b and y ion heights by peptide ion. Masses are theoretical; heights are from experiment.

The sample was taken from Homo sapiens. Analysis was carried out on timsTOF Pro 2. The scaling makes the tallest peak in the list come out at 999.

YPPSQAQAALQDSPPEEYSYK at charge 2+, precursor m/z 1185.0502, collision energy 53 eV
Mz 310.176, I 956, ion y2
Mz 560.271, I 870, ion y4
Mz 573.267, I 904, ion b5
Mz 644.304, I 267, ion b6
Mz 689.314, I 534, ion y5
Mz 818.357, I 715, ion y6
Mz 843.400, I 646, ion b8
Mz 914.437, I 999, ion b9
Mz 915.409, I 284, ion y7
Mz 1012.462, I 353, ion y8
Mz 1155.579, I 267, ion b11
Mz 1342.580, I 344, ion y11

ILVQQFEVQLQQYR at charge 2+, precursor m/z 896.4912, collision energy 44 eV
Mz 326.244, I 697, ion b3
Mz 454.302, I 331, ion b4
Mz 582.361, I 753, ion b5
Mz 594.299, I 999, ion y4
Mz 707.383, I 985, ion y5
Mz 729.429, I 302, ion b6
Mz 835.442, I 612, ion y6
Mz 934.510, I 91, ion y7
Mz 1063.553, I 450, ion y8
Mz 1085.599, I 310, ion b9
Mz 1210.621, I 197, ion y9

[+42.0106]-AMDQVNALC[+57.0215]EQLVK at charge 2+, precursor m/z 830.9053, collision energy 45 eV
Mz 245.095, I 566, ion b2
Mz 246.181, I 358, ion y2
Mz 359.265, I 704, ion y3
Mz 360.122, I 468, ion b3
Mz 487.324, I 381, ion y4
Mz 488.181, I 641, ion b4
Mz 587.249, I 543, ion b5
Mz 616.366, I 417, ion y5
Mz 701.292, I 216, ion b6
Mz 772.329, I 464, ion b7
Mz 776.397, I 700, ion y6
Mz 885.413, I 165, ion b8
Mz 889.481, I 503, ion y7
Mz 960.518, I 999, ion y8
Mz 1074.561, I 220, ion y9
Mz 1173.630, I 389, ion y10
Mz 1301.688, I 287, ion y11

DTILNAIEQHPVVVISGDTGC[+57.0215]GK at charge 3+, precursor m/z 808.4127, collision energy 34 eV
Mz 330.166, I 470, ion b3
Mz 443.250, I 437, ion b4
Mz 447.703, I 180, ion y9(2+)
Mz 522.234, I 66, ion y5
Mz 557.293, I 447, ion b5
Mz 628.330, I 300, ion b6
Mz 644.832, I 300, ion y13(2+)
Mz 666.351, I 300, ion b12(2+)
Mz 694.282, I 313, ion y7
Mz 713.361, I 295, ion y14(2+)
Mz 715.886, I 328, ion b13(2+)
Mz 741.414, I 234, ion b7
Mz 765.420, I 275, ion b14(2+)
Mz 777.391, I 292, ion y15(2+)
Mz 781.315, I 577, ion y8
Mz 821.962, I 234, ion b15(2+)
Mz 841.912, I 257, ion y16(2+)
Mz 870.457, I 333, ion b8
Mz 894.399, I 173, ion y9
Mz 898.454, I 694, ion y17(2+)
Mz 933.973, I 323, ion y18(2+)
Mz 990.994, I 999, ion y19(2+)
Mz 993.467, I 178, ion y10
Mz 998.515, I 127, ion b9
Mz 1030.537, I 425, ion b20(2+)
Mz 1047.536, I 653, ion y20(2+)
Mz 1104.078, I 117, ion y21(2+)
Mz 1135.574, I 74, ion b10
Mz 1232.627, I 140, ion b11
Mz 1288.657, I 180, ion y13

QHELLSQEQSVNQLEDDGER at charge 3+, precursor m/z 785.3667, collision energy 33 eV
Mz 508.251, I 518, ion b4
Mz 547.267, I 636, ion b9(2+)
Mz 587.770, I 748, ion y10(2+)
Mz 590.783, I 673, ion b10(2+)
Mz 591.237, I 956, ion y5
Mz 621.336, I 240, ion b5
Mz 631.286, I 460, ion y11(2+)
Mz 697.339, I 289, ion b12(2+)
Mz 720.279, I 337, ion y6
Mz 761.368, I 753, ion b13(2+)
Mz 833.364, I 999, ion y7
Mz 836.426, I 406, ion b7
Mz 882.432, I 967, ion b15(2+)
Mz 961.422, I 438, ion y8
Mz 965.469, I 235, ion b8
Mz 1075.465, I 337, ion y9
Mz 1093.527, I 347, ion b9
Mz 1393.671, I 251, ion b12

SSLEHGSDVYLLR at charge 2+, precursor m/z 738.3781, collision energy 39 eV
Mz 554.257, I 999, ion b5
Mz 663.419, I 662, ion y5
Mz 778.446, I 415, ion y6
Mz 865.478, I 608, ion y7
Mz 922.499, I 819, ion y8
Mz 1059.558, I 385, ion y9
Mz 1188.601, I 349, ion y10

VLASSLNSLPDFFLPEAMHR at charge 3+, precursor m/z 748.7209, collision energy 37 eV
Mz 312.178, I 512, ion y2
Mz 514.255, I 538, ion y4
Mz 680.329, I 657, ion y11(2+)
Mz 685.388, I 243, ion b7
Mz 736.871, I 497, ion y12(2+)
Mz 740.351, I 999, ion y6
Mz 772.420, I 683, ion b8
Mz 837.409, I 445, ion y14(2+)
Mz 1000.503, I 471, ion y8
Mz 1016.501, I 367, ion y18(2+)
Mz 1147.572, I 197, ion y9
Mz 1262.599, I 274, ion y10
Mz 1359.651, I 502, ion y11
Mz 1391.721, I 445, ion b13

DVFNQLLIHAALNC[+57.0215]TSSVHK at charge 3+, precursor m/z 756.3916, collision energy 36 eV
Mz 362.171, I 627, ion b3
Mz 476.214, I 744, ion b4
Mz 540.795, I 209, ion b9(2+)
Mz 557.304, I 535, ion y5
Mz 594.296, I 688, ion y11(2+)
Mz 604.273, I 479, ion b5
Mz 658.352, I 479, ion y6
Mz 662.825, I 999, ion y12(2+)
Mz 717.357, I 612, ion b6
Mz 719.367, I 918, ion y13(2+)
Mz 775.909, I 586, ion y14(2+)
Mz 818.383, I 372, ion y7
Mz 832.451, I 418, ion y15(2+)
Mz 896.480, I 474, ion y16(2+)
Mz 932.425, I 229, ion y8
Mz 943.525, I 816, ion b8
Mz 953.502, I 846, ion y17(2+)
Mz 1027.036, I 550, ion y18(2+)
Mz 1045.510, I 306, ion y9
Mz 1116.547, I 122, ion y10
Mz 1151.621, I 245, ion b10
Mz 1187.584, I 229, ion y11
Mz 1222.658, I 199, ion b11
Mz 1324.643, I 459, ion y12
Mz 1437.727, I 525, ion y13

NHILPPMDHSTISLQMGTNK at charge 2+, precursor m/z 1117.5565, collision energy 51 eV
Mz 252.109, I 497, ion b2
Mz 365.193, I 999, ion b3
Mz 419.225, I 536, ion y4
Mz 478.277, I 875, ion b4
Mz 575.330, I 51, ion b5
Mz 678.324, I 220, ion y6
Mz 878.440, I 446, ion y8
Mz 918.450, I 327, ion b8

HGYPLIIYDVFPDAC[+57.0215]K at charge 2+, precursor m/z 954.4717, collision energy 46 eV
Mz 358.151, I 670, ion b3
Mz 378.181, I 322, ion y3
Mz 568.288, I 999, ion b5
Mz 590.260, I 724, ion y5
Mz 681.372, I 670, ion b6
Mz 737.329, I 442, ion y6
Mz 794.456, I 469, ion b7
Mz 836.397, I 436, ion y7
Mz 951.424, I 456, ion y8
Mz 957.519, I 483, ion b8
Mz 1072.546, I 369, ion b9
Mz 1114.487, I 490, ion y9
Mz 1171.615, I 134, ion b10
Mz 1227.571, I 979, ion y10
Mz 1550.792, I 476, ion y13

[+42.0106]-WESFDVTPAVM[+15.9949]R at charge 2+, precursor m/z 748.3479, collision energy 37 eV
Mz 358.140, I 225, ion b2
Mz 445.172, I 586, ion b3
Mz 592.240, I 285, ion b4
Mz 904.456, I 999, ion y8
Mz 1051.524, I 573, ion y9
Mz 1138.556, I 216, ion y10
Mz 1267.599, I 357, ion y11